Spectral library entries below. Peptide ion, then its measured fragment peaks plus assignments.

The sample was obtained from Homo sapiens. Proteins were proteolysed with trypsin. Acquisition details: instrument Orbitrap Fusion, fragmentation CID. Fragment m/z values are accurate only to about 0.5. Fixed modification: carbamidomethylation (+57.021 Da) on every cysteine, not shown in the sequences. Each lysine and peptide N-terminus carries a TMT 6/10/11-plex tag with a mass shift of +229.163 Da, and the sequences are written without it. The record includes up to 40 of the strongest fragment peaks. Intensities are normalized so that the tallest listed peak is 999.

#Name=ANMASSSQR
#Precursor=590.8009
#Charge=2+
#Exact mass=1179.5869
1053.6 | 47
1025.5 | 59
1024.5 | 114
1023.6 | 112
1022.5 | 36
1006.5 | 78 "b8"
952.7 | 33
881.4 | 40 "y8 M+1"
880.4 | 94 "y8"
791.4 | 46 "b6"
704.4 | 43 "b5"
617.4 | 52
582.9 | 80
582.1 | 328 "precursor-18(2+)"
581.1 | 98
579.0 | 96
577.6 | 41
576.5 | 83
575.6 | 58
574.9 | 34
574.0 | 156
573.2 | 288
572.3 | 99
571.0 | 189
570.1 | 92
569.2 | 51
568.3 | 152
567.0 | 61
565.4 | 35
564.0 | 67
560.0 | 72
559.0 | 999
556.0 | 32
546.4 | 81 "b3"
537.8 | 39
518.5 | 54
502.9 | 49
501.8 | 37
415.2 | 38 "b2"
230.2 | 85 "y4-18(2+)"
$$$$
Confidence in the match: 99%

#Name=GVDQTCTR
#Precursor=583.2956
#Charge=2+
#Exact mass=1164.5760
1012.6 | 42
1011.5 | 89
1010.5 | 61
1009.5 | 74
1008.5 | 121
1007.5 | 82
992.6 | 40
991.5 | 48 "b7"
730.4 | 61 "b5"
666.3 | 150 "y5 M+1"
665.3 | 401 "y5"
648.3 | 52 "y5-17"
629.4 | 63 "b4"
577.6 | 64
575.0 | 159
574.2 | 160 "precursor-18(2+)"
571.1 | 44
568.5 | 35
567.4 | 49
566.5 | 100
565.3 | 255
563.4 | 45
562.7 | 272
562.0 | 999
560.5 | 48
557.0 | 44
556.3 | 82
553.0 | 49
552.0 | 103
551.1 | 91
550.1 | 41
548.1 | 37
538.3 | 57
537.6 | 65
534.7 | 40
520.3 | 61 "y4-17"
502.3 | 102 "b3 M+1"
501.4 | 424 "b3"
500.6 | 37
484.5 | 36
$$$$
Confidence in the match: 98%

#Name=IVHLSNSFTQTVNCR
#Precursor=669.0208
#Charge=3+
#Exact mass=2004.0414
1025.5 | 156 "y8"
879.4 | 214 "y7 M+1"
878.5 | 482 "y7"
808.4 | 266
778.5 | 219
777.4 | 323 "y6"
770.2 | 404
720.6 | 270 "b11-18(2+)"
660.5 | 262
659.6 | 280
657.6 | 999 "y11(2+)"
655.6 | 225
653.5 | 339
652.1 | 304
651.3 | 362
650.5 | 396
649.3 | 567 "y5"
648.4 | 163 "y11-18(2+)"
647.6 | 158
644.7 | 341
643.7 | 263
642.5 | 273
624.7 | 162
615.1 | 307 "b9(2+)"
607.1 | 168
606.2 | 612
593.2 | 203
579.4 | 259 "b3"
564.4 | 175 "b8(2+)"
560.3 | 172
555.5 | 494
548.4 | 169 "y4"
541.4 | 185
490.9 | 312 "b7(2+)"
482.0 | 402 "b7-18(2+)"
449.2 | 347 "y3"
447.3 | 227 "b6(2+)"
442.4 | 164 "b2"
438.3 | 251
390.4 | 189 "b5(2+)"
$$$$
Confidence in the match: 99%